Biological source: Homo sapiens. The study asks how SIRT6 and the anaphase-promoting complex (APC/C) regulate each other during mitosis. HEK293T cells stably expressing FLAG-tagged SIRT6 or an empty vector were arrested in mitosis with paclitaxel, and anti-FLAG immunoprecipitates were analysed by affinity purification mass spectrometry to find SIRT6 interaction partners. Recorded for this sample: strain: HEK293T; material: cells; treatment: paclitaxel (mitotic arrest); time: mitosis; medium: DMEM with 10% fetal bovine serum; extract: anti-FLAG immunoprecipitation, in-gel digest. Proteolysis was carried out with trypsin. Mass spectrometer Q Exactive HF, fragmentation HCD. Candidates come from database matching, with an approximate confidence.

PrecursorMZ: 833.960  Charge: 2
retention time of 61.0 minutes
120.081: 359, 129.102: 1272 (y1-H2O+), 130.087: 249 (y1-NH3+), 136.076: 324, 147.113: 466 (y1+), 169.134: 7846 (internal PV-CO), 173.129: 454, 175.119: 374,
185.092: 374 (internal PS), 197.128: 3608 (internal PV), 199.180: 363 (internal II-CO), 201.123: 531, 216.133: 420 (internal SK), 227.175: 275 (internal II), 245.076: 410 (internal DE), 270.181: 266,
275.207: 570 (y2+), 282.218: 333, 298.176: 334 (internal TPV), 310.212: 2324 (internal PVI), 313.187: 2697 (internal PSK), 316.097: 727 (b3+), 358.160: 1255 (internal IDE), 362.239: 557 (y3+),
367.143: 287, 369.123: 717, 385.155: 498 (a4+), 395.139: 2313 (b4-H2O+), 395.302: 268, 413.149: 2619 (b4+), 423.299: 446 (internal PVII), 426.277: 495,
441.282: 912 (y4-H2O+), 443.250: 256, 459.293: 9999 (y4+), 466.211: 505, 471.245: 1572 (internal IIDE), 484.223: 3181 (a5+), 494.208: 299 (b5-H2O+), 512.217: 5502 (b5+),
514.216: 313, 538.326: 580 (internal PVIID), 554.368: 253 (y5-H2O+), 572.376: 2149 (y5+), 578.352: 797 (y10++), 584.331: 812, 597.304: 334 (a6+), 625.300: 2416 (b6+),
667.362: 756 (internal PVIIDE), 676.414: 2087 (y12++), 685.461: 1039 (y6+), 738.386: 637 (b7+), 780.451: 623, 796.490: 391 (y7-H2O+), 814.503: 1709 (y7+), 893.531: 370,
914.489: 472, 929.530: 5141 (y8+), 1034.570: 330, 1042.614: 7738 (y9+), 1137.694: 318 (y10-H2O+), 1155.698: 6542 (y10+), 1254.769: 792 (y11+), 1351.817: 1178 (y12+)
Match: C[Pyro-carbamidomethyl]ATPVIIDEILPSKK
Estimated confidence: 0.70
Next best: another sequence or form - 0.30